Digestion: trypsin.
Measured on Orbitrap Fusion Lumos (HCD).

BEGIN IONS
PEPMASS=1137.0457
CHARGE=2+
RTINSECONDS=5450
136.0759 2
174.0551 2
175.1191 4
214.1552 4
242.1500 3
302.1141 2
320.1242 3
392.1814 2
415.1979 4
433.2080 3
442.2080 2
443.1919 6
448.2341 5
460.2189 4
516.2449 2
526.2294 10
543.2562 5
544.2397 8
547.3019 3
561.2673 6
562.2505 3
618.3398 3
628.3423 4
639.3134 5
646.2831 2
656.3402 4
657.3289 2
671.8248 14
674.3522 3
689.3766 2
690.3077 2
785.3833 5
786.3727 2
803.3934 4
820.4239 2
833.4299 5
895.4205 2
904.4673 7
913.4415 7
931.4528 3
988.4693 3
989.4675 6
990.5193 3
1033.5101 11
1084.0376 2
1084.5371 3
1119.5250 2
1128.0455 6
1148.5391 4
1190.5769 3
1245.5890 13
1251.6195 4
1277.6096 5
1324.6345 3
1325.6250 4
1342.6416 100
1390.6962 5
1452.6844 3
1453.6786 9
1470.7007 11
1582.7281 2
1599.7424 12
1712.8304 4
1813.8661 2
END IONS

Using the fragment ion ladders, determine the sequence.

Precursor record: m/z 1137.0457 | charge 2+ | neutral mass 2272.077 Da.

y ions, from the C-terminus, starting at water plus a proton (19.018):
y1 175.1191: +156.1013 = R
y3 448.2341: +273.1150 = a gap that may be C(+57.02) + L/I, or S + W (this step gives no order)
y4 547.3019: +99.0678 = V
y5 618.3398: +71.0379 = A
y6 689.3766: +71.0368 = A
y8 833.4299: +144.0533 = a gap that may be G + S (this step gives no order)
y9 904.4673: +71.0374 = A
y10 1033.5101: +129.0428 = E
y11 1148.5391: +115.0290 = D
y12 1245.5890: +97.0499 = P
y13 1342.6416: +97.0526 = P
y14 1470.7007: +128.0591 = Q
y15 1599.7424: +129.0417 = E
y16 1712.8304: +113.0880 = L/I
y17 1813.8661: +101.0357 = T
MH+ minus the last y ion: 459.22 = a gap, not read here

Reading from the N-terminal end, the b series starts at a proton (1.007):
b2 242.1500: +241.1427 = a gap that may be L/I + Q (this step gives no order)
b? 460.2189: +218.0689 = a gap that may be A + M(+15.99), or M + S (this step gives no order)
b? 561.2673: +101.0484 = T
b? 674.3522: +113.0849 = L/I
b? 803.3934: +129.0412 = E
b? 931.4528: +128.0594 = Q

These singly charged ions give only part of the sequence: <gap 241.1427><gap 218.0689>TLEQPPDEA<gap 144.0533>AAV<gap 273.1150>R. Each L may be isoleucine.

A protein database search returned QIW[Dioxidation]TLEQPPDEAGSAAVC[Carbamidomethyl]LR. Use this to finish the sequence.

241.1427: QI, 241.143 by calculation
218.0689: W[Dioxidation], 218.069 by calculation
144.0533: GS, 144.053 by calculation
273.1150: C[Carbamidomethyl]L, 273.115 by calculation
Whole peptide: calculated 2272.079 Da, measured 2272.077.

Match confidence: highly likely
Ions assigned: y13 1342.64, y13²⁺ 671.82, y12 1245.59, y15 1599.74, y10 1033.51, y14 1470.70, y14-NH3 1453.68, b4-NH3 544.24, b7-H2O 913.44, y9 904.47, prec-H2O²⁺ 1128.05, b3-NH3 443.19, b4 561.27, b6-H2O 785.38, b4-H2O 543.26, y3 448.23, y8 833.43, b6 803.39, y11 1148.54, b3 460.22, y13-NH3 1325.63, IW[Dioxidation]T-H2O internal 415.20, b5-H2O 656.34, y1 175.12, a2 214.16, y16 1712.83, y13-H2O 1324.63, b2 242.15, W[Dioxidation]TLE internal 562.25, y4 547.30, b5 674.35, IW[Dioxidation]T internal 433.21, b7 931.45, y5 618.34, W[Dioxidation]T internal 320.12, y14-H2O 1452.68, b3-H2O 442.21, b6-NH3 786.37, y17 1813.87, b5-NH3 657.33, W[Dioxidation]T-H2O internal 302.11, y6 689.38, y15-NH3 1582.73